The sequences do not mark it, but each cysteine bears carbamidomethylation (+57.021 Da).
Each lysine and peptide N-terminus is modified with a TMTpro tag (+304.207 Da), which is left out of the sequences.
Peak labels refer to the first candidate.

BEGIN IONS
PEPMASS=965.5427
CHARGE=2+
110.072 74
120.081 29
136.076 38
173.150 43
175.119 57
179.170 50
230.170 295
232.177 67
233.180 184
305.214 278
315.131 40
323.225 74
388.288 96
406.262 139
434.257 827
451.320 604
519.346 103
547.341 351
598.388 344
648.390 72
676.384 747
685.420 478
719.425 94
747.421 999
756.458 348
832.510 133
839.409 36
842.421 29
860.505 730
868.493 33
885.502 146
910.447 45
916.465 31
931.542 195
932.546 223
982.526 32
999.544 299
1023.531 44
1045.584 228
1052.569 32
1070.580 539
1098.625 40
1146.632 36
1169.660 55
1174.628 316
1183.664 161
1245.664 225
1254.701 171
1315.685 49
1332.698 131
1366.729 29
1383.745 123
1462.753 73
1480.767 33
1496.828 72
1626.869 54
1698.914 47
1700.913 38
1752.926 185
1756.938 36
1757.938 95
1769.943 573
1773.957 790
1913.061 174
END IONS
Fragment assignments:
747.421 b4+
434.257 b1+
676.384 b3+
860.505 b5+
451.320 y1+
1070.580 y7+
685.420 y3+
547.341 b2+
756.458 y4+
598.388 y2+
1174.628 b8+
999.544 y6+
305.214 tag ion
1045.584 b7+
1245.664 b9+
932.546 b6+ 13C
931.542 b6+
1254.701 y9+
1183.664 y8+
885.502 y5+
406.262 a1+
832.510 a5+
1332.698 b10+
1383.745 y10+
519.346 a2+
719.425 a4+
648.390 a3+
1496.828 y11+
315.131 internal-ANE
1146.632 a8+
1052.569 y7-H2O+
120.081 imm F
1366.729 y10-NH3+
Peptide call: EIEAIANEASFK
Conf.: firm
Alternative assignments: none close
Elemental formula: C74[13C]14H142N16[15N]4O27
Source protein: Peroxisomal acyl-coenzyme A oxidase 1-like isoform X1 (LOC103048183, A0A9F2R626)
Residues: 39-50
Neutral mass: 1929.071 Da

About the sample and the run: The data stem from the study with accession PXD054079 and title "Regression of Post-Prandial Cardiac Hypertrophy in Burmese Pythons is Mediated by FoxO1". The sample analysed here came from Python bivittatus. Recorded for this sample: material: heart ventricle tissue; mixed: pooled feeding timepoints (TMT multiplex). Proteins were subjected to digestion with trypsin. Acquired on Q Exactive HF-X. Fragment m/z values are singly charged equivalents where a charge could be assigned, and as recorded otherwise.